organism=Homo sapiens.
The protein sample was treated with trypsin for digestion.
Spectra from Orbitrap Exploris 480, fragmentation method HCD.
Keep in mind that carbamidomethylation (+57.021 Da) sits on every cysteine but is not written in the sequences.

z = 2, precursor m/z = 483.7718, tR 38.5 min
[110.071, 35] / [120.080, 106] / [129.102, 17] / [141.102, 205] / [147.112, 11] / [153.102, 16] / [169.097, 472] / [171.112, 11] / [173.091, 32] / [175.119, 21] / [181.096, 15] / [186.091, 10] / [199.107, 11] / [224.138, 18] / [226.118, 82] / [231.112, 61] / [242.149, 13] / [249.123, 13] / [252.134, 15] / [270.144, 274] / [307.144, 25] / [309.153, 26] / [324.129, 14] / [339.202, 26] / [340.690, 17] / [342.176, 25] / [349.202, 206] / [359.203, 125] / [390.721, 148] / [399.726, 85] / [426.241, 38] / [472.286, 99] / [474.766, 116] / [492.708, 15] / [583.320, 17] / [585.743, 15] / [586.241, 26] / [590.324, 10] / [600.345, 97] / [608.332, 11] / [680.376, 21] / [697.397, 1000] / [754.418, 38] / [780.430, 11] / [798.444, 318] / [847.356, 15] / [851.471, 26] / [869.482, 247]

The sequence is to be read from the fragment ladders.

The precursor ion at m/z 483.7718 carries charge 2+, so its neutral mass is 965.529 Da.

y ladder, read from the C-terminal end, beginning with water plus a proton (19.018):
y1 175.119: +156.101 = R
y3 359.203: +184.084 = maybe P + S; order not shown
y4 472.286: +113.083 = L/I
y5 600.345: +128.059 = Q
y6 697.397: +97.052 = P
y7 798.444: +101.047 = T
y8 869.482: +71.038 = A
The last y ion falls 97.05 short of MH+, which corresponds to P

b series, N-terminal end first, starting from the mass of a proton (1.007):
b2 169.097: +168.090 = maybe A + P; order not shown
b3 270.144: +101.047 = T

Sequence with mass gaps: PATPQL(184.084 Da)R. Read L as L or I.

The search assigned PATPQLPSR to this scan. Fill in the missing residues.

The gap of 184.084 is PS, calculated 184.085.
Calculated mass 965.529 Da; observed 965.529 Da.

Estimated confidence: 99%
Fragment ions:
a(2)	141.102
b(2)	169.097
int(TP-CO)	171.112
int(AT)	173.091
y(1)	175.119
int(TP-H2O)	181.096
int(TP)	199.107
int(PQ)	226.118
a(3)	242.149
b(3)-H2O	252.134
b(3)	270.144
int(PQL)	339.202
y(6)-NH3^2	340.690
y(3)-NH3	342.176
y(6)^2	349.202
y(3)	359.203
y(7)-H2O^2	390.721
y(7)^2	399.726
y(8)-H2O^2	426.241
y(4)	472.286
parent-H2O^2	474.766
y(5)-NH3	583.320
b(6)-H2O	590.324
y(5)	600.345
y(6)-NH3	680.376
y(6)	697.397
y(7)-H2O	780.430
y(7)	798.444
y(8)-H2O	851.471
y(8)	869.482